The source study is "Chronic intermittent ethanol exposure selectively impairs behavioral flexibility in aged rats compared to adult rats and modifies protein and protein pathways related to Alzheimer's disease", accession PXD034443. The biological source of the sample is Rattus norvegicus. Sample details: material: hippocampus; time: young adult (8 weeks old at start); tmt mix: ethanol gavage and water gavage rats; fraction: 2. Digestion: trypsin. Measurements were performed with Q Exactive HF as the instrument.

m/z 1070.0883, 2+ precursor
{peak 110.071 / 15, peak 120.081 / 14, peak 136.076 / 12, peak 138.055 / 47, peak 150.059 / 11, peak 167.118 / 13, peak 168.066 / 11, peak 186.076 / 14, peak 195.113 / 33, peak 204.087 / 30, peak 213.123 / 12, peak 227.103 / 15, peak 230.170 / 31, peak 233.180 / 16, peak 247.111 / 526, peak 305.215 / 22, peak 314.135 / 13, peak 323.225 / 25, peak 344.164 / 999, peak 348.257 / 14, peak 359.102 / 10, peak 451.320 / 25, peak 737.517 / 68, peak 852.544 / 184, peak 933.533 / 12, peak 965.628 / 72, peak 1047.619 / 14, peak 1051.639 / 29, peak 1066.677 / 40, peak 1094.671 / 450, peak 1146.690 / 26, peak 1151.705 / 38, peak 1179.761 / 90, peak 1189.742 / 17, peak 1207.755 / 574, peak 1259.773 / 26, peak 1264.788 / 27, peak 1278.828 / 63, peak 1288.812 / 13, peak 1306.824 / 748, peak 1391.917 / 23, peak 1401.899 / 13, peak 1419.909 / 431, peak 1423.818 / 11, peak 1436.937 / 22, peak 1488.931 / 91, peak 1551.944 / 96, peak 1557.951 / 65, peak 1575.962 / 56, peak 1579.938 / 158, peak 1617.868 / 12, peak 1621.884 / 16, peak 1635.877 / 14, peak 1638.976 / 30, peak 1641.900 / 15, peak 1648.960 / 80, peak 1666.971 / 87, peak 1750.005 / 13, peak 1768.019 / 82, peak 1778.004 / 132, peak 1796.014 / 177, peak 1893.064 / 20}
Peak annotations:
y1 +M: 150.059
y2 +P: 247.111
y3 +P: 344.164
b1 +(tmtpro)-K(tmtpro): 737.517
b2 +D: 852.544
b3 +L: 965.628
b4 +E: 1094.671
b5 +I: 1207.755
b6 +V: 1306.824
b7 +L: 1419.909
b8 +C(cam): 1579.938
b9 +S: 1666.971
b10 +E: 1796.014
b11 +P: 1893.064
b5-H2O: 1189.742
b6-H2O: 1288.812
b7-H2O: 1401.899
b9-H2O: 1648.960
b10-H2O: 1778.004
a4: 1066.677
a5: 1179.761
a6: 1278.828
a7: 1391.917
a8: 1551.944
a9: 1638.976
a10: 1768.019
internal PP-CO: 167.118
internal PP: 195.113
internal EP: 227.103
internal SEP: 314.135
intact tag: 305.215
Putative peptide: (tmtpro)-K(tmtpro)DLEIVLC(cam)SEPPM
Confidence: 0.99
Other candidates: -
Elemental formula: C82[13C]14H161N17[15N]4O28S2
Calculated monoisotopic mass: 2138.1612 Da
Intensity explained: 87%
From protein: Calretinin (Calb2, P47728)
Location: 259-271
Taxon: Rattus norvegicus
Order not fixed by the main ion series: none